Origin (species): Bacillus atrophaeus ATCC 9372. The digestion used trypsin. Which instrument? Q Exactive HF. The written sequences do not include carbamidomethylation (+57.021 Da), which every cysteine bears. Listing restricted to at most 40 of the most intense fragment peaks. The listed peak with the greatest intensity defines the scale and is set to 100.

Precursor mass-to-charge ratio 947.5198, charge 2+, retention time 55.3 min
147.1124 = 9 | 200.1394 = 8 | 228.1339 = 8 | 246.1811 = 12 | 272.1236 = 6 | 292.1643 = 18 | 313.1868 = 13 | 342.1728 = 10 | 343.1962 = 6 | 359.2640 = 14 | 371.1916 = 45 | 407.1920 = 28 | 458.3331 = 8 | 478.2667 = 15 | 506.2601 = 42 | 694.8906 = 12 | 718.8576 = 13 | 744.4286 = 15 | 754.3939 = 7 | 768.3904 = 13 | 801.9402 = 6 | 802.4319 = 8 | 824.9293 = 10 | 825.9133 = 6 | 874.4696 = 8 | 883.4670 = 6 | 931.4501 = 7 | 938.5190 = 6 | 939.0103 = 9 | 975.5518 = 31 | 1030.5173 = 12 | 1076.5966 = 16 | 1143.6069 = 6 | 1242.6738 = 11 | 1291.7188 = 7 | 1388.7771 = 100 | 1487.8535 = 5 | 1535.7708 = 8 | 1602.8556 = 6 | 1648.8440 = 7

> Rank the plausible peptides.
YKDVPSKTPAYGEVLVK, probability 0.99

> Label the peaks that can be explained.
- y1, 147.11
- y2, 246.18
- b2, 292.16
- internal PSK, 313.19
- internal KDV, 343.20
- y3, 359.26
- b3, 407.19
- y4, 458.33
- a4, 478.27
- b4, 506.26
- y13²⁺, 694.89
- b13²⁺, 718.86
- y14²⁺, 744.43
- b14²⁺, 768.39
- y15²⁺, 801.94
- b15²⁺, 824.93
- b16²⁺, 874.47
- p-H2O²⁺, 938.52
- p-NH3²⁺, 939.01
- y9, 975.55
- y10, 1076.60
- y12, 1291.72
- y13, 1388.78
- y14, 1487.85
- b14, 1535.77
- y15, 1602.86
- b15, 1648.84

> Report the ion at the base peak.
The ion y13 accounts for m/z 1388.7771: the last 13 residues (PSKTPAYGEVLVK), charge 1+.

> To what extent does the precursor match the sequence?
The calculated m/z equals 947.5197; accordingly, the error equals +0.1 ppm.

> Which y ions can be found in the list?
y1, y2, y3, y4, y9, y10, y12, y13, y14 and y15.

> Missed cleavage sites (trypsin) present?
Missed sites: 2, after K2 and K7.